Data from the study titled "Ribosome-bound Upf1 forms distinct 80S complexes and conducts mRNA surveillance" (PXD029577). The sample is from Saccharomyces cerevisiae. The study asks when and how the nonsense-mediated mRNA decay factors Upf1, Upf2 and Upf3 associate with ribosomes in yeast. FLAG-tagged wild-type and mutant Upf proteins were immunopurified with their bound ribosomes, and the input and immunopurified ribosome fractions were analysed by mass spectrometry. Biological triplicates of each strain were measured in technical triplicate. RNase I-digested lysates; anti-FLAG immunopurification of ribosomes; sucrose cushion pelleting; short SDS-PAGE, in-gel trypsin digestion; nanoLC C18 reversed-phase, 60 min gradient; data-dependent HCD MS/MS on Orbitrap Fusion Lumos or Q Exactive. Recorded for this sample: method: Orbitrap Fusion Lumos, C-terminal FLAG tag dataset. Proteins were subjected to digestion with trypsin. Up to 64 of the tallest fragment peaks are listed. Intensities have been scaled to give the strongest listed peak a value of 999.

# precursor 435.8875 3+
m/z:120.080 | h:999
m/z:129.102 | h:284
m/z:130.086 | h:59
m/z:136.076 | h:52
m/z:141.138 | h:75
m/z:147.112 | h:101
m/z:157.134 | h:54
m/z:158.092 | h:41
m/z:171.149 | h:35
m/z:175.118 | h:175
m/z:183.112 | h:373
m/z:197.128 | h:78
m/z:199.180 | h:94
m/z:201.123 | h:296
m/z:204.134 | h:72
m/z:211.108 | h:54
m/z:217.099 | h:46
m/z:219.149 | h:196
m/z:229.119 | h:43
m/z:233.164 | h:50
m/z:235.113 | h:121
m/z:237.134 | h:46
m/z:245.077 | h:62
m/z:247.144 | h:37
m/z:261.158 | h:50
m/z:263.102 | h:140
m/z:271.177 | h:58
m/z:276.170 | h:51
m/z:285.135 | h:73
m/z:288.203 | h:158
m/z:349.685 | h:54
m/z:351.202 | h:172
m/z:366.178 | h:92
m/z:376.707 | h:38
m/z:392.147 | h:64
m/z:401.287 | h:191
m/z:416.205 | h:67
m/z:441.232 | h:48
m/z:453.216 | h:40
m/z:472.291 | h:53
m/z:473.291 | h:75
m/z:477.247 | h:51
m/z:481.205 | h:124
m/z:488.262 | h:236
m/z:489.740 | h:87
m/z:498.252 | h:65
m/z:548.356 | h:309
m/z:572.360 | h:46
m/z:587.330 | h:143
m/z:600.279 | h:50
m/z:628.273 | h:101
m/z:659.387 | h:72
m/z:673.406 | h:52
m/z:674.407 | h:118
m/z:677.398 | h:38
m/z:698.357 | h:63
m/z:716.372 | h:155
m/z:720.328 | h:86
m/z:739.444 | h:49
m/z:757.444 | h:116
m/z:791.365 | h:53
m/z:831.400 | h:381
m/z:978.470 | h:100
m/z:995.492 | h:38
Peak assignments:
ion	m/z
y1	147.112
y2	204.134
y3	351.202
y4	488.262
y5	587.330
y6	716.372
y7	831.400
y7^2+	416.205
y8	978.470
y8^2+	489.740
b2	229.119
y1-H2O	129.102
y1-NH3	130.086
y6-H2O	698.357
y6-H2O^2+	349.685
b2-H2O	211.108
a2	201.123
internal VF-CO	219.149
internal VH	237.134
internal DE	245.077
internal VF	247.144
internal FD	263.102
internal HF	285.135
internal EVH	366.178
internal FDE	392.147
internal DEVH	481.205
imm(F)	120.080
Interpretation: EVVFDEVHFGK 0.99
Modifications: none
Error: +0.4 ppm
Bond coverage: 9 of 10
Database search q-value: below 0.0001
Species: Saccharomyces cerevisiae
Observed mass: 1304.641 Da
Residues whose order the peaks leave open: E1-V2